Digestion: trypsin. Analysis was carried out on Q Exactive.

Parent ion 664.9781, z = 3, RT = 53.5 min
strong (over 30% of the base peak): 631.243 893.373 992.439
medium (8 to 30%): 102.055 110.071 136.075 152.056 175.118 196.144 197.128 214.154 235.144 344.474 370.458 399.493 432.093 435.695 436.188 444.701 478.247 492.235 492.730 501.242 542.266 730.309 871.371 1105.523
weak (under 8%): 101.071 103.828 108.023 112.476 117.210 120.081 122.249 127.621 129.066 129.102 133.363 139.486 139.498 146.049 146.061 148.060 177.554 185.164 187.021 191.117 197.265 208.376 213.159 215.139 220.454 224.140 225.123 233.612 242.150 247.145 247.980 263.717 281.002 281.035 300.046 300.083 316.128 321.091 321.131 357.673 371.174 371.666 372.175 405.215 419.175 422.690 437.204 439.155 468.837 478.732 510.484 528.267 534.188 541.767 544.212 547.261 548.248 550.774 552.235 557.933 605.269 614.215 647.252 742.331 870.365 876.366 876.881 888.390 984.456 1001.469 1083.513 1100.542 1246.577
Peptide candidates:
1. QLAHDGHELVYVPC[Cysteinyl]HR (confidence 85%)
2. something unlisted (confidence 15%)
Chemical formula: C85H129N27O25S2
Theoretical neutral mass: 1991.9094 Da
Precursor error: +1.5 ppm
Intensity explained: 67%
Neutral mass: 1991.912 Da
Peak identities: 631.243 is y4 | 893.373 is y6 | 992.439 is y7 | 136.075 is imm Y | 175.118 is y1 | 436.188 is b8-NH3^2 | 492.730 is b9-NH3^2 | 435.695 is b8-H2O^2 | 214.154 is a2 | 492.235 is b9-H2O^2 | 110.071 is imm H | 1105.523 is y8 | 197.128 is internal VP | 871.371 is b8-NH3 | 444.701 is b8^2 | 501.242 is b9^2 | 730.309 is y5 | 102.055 is imm E | 542.266 is b10-NH3^2 | 550.774 is b10^2 | 242.150 is b2 | 1083.513 is b10-NH3 | 541.767 is b10-H2O^2 | 984.456 is b9-NH3 | 101.071 is a1 | 534.188 is y3 | 614.215 is y4-NH3 | 547.261 is b5-H2O | 548.248 is b5-NH3 | 888.390 is b8 | 224.140 is b2-H2O | 316.128 is y4^2 | 371.666 is b7-NH3^2 | 1246.577 is b11-NH3 | 742.331 is b7-NH3 | 371.174 is b7-H2O^2 | 1001.469 is b9 | 1100.542 is b10 | 225.123 is b2-NH3 | 605.269 is b6-NH3 | 185.164 is internal LV-CO | 213.159 is internal LV | 439.155 is internal DGHE